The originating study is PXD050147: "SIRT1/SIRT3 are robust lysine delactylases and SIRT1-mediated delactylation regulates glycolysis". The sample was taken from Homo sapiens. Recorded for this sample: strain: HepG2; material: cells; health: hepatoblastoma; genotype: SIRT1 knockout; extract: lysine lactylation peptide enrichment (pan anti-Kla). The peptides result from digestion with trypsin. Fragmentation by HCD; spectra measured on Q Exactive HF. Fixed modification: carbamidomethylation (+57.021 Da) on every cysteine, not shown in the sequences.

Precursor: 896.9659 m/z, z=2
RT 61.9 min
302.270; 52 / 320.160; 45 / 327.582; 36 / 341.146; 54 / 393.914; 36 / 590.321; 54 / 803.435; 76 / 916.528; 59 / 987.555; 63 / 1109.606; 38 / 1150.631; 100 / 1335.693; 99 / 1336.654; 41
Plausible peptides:
- VDGSVNAYAINVSQK[+72.0211]R, probability 40%
Peak labels: 590.321 = y(4) | 803.435 = y(6) | 916.528 = y(7) | 987.555 = y(8) | 1150.631 = y(9) | 1335.693 = y(11) | 341.146 = b(4)-18